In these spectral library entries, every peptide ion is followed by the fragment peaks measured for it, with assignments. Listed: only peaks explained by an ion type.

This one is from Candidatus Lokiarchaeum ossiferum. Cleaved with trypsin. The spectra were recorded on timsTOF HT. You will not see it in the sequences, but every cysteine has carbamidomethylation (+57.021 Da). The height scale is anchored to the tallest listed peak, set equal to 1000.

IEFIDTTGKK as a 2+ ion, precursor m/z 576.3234
	215.1390	68 [a2+]
	243.1322	159 [b2+]
	315.2046	16 [y3-NH3+]
	332.2304	20 [y3+]
	390.2005	106 [b3+]
	433.2764	32 [y4+]
	455.2563	138 [y8++]
	494.2575	21 [b9-H2O++]
	510.7731	75 [y9-H2O++]
	519.7779	73 [y9++]
	534.3229	133 [y5+]
	618.3210	26 [b5+]
	631.3391	51 [y6-H2O+]
	649.3525	439 [y6+]
	762.4366	398 [y7+]
	891.4932	96 [y8-H2O+]
	909.5063	1000 [y8+]
	1020.5378	55 [y9-H2O+]
	1038.5469	381 [y9+]
Certainty: 99%

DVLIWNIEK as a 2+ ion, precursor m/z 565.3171
	215.0993	110 [b2+]
	258.1432	47 [y2-H2O+]
	276.1521	86 [y2+]
	328.1840	118 [b3+]
	389.2337	66 [y3+]
	401.7270	44 [y6++]
	414.2099	135 [internal-IWN]
	441.2700	44 [b4+]
	503.2812	161 [y4+]
	527.2946	138 [internal-LIWN]
	543.2527	33 [internal-WNIE]
	556.3179	29 [precursor-H2O++]
	672.3315	37 [y5-NH3+]
	689.3624	1000 [y5+]
	802.4487	648 [y6+]
	898.5049	28 [y7-NH3+]
	915.5296	711 [y7+]
Certainty: 99%

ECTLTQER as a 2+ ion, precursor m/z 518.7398
	290.0819	76 [b2+]
	365.1955	102 [y6-H2O++]
	373.1168	180 [b3-H2O+]
	432.2185	208 [y3+]
	454.2197	36 [y7++]
	486.1999	90 [b4-H2O+]
	509.7380	44 [precursor-H2O++]
	515.2586	77 [y4-H2O+]
	533.2673	962 [y4+]
	646.3526	486 [y5+]
	747.4008	1000 [y6+]
	907.4413	42 [y7+]
Certainty: 99%

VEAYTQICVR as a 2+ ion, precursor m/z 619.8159
	201.1232	65 [a2+]
	229.1158	99 [b2+]
	300.1543	182 [b3+]
	434.2210	63 [y3+]
	470.2390	103 [y7++]
	497.2536	144 [y8-NH3++]
	547.3022	232 [y4+]
	611.3085	113 [precursor-NH3++]
	675.3608	687 [y5+]
	776.4113	998 [y6+]
	939.4752	456 [y7+]
	992.4938	202 [y8-H2O+]
	1010.5122	1000 [y8+]
	1139.5599	99 [y9+]
	1140.5712	114 [y9+ isotope]
Certainty: 99%